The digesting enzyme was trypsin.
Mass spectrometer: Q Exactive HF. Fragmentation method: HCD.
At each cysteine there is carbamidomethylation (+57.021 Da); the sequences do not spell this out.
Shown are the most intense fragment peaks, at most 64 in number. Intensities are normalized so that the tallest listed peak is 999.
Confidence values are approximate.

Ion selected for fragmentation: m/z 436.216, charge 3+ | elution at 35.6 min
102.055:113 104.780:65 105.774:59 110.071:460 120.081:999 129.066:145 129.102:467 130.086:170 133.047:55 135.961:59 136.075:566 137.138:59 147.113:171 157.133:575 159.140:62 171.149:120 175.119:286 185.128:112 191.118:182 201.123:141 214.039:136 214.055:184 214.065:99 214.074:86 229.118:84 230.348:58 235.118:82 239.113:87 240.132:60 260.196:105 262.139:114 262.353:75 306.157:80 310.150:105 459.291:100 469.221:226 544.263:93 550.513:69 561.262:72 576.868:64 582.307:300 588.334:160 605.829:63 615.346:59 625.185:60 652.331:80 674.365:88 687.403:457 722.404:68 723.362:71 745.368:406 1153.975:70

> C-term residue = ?
It is arginine (R).

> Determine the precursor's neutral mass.
(m/z − 1.00728) × 3 = 1305.626 Da.

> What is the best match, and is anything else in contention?
QQAPHYLYMR
Probability: 99%

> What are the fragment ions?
{"immonium Y": 136.075, "immonium H": 110.071, "y5": 745.368, "y4": 582.307, "y1": 175.119, "y3": 469.221, "b3-H2O": 310.150, "b5-H2O": 544.263, "b2-H2O": 239.113, "y2": 306.157}